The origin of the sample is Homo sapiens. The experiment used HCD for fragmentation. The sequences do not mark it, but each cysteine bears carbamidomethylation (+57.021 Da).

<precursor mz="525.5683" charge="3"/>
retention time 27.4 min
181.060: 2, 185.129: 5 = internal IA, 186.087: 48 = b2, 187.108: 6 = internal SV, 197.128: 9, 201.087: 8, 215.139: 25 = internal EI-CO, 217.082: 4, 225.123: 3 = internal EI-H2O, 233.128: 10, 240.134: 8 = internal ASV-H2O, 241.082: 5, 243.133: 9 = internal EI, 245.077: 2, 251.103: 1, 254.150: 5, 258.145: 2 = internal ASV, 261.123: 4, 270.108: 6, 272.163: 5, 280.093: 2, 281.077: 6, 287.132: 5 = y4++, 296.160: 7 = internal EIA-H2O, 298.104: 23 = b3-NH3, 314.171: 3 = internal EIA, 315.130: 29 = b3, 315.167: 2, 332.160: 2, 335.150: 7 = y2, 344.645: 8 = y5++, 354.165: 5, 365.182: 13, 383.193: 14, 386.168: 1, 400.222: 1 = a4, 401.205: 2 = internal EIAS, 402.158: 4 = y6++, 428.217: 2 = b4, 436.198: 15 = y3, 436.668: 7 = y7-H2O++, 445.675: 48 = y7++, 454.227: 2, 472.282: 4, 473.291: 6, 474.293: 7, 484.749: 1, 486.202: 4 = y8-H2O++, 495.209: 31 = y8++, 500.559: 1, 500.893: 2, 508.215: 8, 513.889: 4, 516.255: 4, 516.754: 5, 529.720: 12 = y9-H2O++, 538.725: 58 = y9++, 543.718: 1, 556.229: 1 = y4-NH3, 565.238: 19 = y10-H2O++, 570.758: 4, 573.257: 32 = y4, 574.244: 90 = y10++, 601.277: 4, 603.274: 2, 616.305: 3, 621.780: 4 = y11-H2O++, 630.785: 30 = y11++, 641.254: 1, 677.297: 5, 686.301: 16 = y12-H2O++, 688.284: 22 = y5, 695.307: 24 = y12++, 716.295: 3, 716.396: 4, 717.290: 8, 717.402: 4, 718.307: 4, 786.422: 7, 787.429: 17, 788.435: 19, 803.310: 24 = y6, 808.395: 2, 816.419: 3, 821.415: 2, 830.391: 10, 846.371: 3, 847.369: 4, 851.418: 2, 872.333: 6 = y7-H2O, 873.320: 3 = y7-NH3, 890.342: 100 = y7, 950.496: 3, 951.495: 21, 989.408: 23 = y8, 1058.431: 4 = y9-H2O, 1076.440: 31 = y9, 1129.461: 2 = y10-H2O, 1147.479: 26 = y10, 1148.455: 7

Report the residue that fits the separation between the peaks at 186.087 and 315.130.
The spacing of 129.043 matches glutamate (E), whose residue mass is 129.043.

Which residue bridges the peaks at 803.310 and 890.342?
Observed difference: 87.032. Matching residue: serine (S). Residue mass: 87.032.

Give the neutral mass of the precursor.
That works out to 1573.683 Da: (m/z − 1.00728) × 3.

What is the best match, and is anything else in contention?
GQEIASVSDDHTCR
How sure: 99%

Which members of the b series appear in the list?
b2, b3 and b4.

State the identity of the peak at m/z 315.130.
At m/z 315.130 the ion is b3, which denotes the first 3 residues (GQE), charge 1+.